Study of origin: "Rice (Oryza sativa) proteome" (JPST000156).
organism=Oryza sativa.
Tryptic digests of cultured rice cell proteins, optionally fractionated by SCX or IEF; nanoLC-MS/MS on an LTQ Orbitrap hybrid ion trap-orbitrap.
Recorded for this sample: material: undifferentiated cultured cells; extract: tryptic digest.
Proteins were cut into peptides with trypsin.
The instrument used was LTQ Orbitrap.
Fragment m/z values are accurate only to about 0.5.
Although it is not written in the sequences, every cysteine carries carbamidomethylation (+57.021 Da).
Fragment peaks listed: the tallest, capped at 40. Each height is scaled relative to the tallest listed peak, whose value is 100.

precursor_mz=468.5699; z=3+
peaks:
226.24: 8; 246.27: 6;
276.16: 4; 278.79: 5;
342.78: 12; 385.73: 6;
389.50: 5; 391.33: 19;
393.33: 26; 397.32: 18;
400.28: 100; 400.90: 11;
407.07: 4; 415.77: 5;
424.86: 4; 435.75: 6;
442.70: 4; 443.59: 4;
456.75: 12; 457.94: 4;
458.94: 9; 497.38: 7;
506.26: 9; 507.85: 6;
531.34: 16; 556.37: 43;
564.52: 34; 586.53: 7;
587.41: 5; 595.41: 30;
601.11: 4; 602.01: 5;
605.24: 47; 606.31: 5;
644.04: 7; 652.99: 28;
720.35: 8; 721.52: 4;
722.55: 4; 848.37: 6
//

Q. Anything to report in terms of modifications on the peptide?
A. Negative.

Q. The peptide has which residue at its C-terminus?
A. Arginine (R)

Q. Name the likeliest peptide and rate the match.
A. VDKFDDKYFAR [firm]

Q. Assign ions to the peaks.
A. [(246.27, "y2"), (278.79, "y4²⁺"), (342.78, "y5²⁺"), (391.33, "y6-H2O²⁺ or y9-H2O³⁺"), (393.33, "y3"), (397.32, "y9³⁺"), (400.28, "y6²⁺"), (424.86, "b7²⁺"), (506.26, "b8²⁺"), (531.34, "y8²⁺"), (556.37, "y4"), (595.41, "y9²⁺"), (605.24, "b5"), (606.31, "b5 iso1"), (652.99, "y10²⁺"), (720.35, "b6"), (721.52, "b6 iso1"), (848.37, "b7")]

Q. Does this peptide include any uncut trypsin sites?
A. Missed after K3 and K7; count 2.